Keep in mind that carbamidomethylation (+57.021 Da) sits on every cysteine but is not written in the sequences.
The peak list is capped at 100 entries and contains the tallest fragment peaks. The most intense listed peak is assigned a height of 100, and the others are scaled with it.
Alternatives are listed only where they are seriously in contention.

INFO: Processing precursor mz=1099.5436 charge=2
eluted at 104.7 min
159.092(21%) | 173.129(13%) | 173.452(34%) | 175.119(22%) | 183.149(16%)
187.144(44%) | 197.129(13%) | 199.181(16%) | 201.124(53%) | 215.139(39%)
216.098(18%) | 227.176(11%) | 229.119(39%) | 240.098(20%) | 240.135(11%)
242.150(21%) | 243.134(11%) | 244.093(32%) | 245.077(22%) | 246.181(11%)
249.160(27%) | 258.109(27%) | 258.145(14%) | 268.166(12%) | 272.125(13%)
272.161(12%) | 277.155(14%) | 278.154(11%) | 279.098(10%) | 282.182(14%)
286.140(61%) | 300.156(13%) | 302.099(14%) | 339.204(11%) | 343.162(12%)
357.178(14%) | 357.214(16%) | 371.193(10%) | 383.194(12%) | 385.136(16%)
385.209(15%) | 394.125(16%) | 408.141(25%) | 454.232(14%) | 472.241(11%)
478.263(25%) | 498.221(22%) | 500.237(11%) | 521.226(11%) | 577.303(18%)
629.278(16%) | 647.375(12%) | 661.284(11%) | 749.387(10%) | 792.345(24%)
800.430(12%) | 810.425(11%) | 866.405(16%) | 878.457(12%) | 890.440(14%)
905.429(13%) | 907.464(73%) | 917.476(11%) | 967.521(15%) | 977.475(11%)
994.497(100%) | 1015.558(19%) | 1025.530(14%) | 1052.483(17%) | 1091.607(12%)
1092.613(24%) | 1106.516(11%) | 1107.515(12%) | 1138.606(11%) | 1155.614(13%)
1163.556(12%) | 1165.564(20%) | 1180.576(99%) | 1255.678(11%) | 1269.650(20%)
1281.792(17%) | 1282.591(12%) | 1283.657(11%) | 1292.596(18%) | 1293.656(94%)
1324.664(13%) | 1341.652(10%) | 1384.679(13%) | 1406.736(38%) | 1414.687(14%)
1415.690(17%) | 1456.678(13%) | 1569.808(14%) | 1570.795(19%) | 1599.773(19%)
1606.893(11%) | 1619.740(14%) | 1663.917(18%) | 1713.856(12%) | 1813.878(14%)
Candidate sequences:
#1 DLGVDEYILWSPTNRYEK (firm)
Modified residues: none
Molecular formula: C100H148N24O32
Backbone bonds with an ion: 10 of 17
Protein's organism: Fusobacterium nucleatum
Precursor neutral mass: 2197.073 Da
Annotation: 159.092 is imm. W | 201.124 is a2+ | 229.119 is b2+ | 258.145 is a3+ | 272.125 is internal GVD | 286.140 is b3+ | 357.214 is a4+ | 385.209 is b4+ | 408.141 is internal DEY | 472.241 is a5+ | 500.237 is b5+ | 521.226 is internal DEYI | 629.278 is b6+ | 792.345 is b7+ | 890.440 is y7-NH3+ | 905.429 is b8+ | 907.464 is y7+ | 977.475 is y8-NH3+ | 994.497 is y8+ | 1163.556 is y9-NH3+ | 1180.576 is y9+ | 1293.656 is y10+ | 1406.736 is y11+ | 1569.808 is y12+ | 1813.878 is y14+
Another precursor seems to contribute: IYDDATLIWNENTAGEIMK, 2+, precursor 1099.03. Ions: 277.155 is b2+ | 278.154 is y2+ | 577.303 is y5+ | 749.387 is y7+ | 1106.516 is y10+ | 1292.596 is y11+

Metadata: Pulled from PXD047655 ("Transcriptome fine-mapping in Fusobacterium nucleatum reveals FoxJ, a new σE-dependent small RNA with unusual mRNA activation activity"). The sample under study is from Fusobacterium nucleatum subsp. nucleatum ATCC 23726. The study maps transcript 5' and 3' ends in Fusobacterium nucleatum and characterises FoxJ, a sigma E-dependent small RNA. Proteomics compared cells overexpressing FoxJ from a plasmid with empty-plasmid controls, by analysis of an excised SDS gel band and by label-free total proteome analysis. Proteolysis: trypsin. Acquisition: HCD on Orbitrap Fusion.